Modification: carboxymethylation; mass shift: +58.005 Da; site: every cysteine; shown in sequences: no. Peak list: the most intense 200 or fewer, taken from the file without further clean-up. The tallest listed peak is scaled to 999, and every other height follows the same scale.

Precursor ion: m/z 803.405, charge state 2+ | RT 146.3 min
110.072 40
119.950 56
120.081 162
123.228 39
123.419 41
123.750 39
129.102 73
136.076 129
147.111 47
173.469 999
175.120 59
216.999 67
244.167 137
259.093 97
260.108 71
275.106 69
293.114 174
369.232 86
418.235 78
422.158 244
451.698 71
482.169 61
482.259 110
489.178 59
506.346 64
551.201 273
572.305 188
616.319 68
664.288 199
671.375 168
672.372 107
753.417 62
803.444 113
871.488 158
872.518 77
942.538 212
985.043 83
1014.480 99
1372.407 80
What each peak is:
147.111: y1 +K
244.167: y2 +P
572.305: y5 +AEQ
671.375: y6 +V
871.488: y8 +SL
942.538: y9 +A
293.114: b2 +[Formyl]-TY
422.158: b3 +E
551.201: b4 +E
664.288: b5 +I
129.102: y1-H2O
275.106: b2-H2O
259.093: int EE
136.076: immonium Y
Rank 1: [Formyl]-TYEEIASLVAEQPK, 90%
Modified residues: formylation on the N-terminus | Chemical formula: C71H112N16O26 | Calculated mass: 1604.7934 Da | Explained intensity: 44% | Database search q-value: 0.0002 | Protein: Sorting nexin-9 (SNX9, Q9Y5X1) | Species: Homo sapiens

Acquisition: The material is from Homo sapiens. Sample details: material: immortalized podocytes, streptavidin pulldown; treatment: BioID bait Cdc42; genotype: wild type. The enzyme used for digestion was trypsin. The instrument used was Orbitrap Fusion.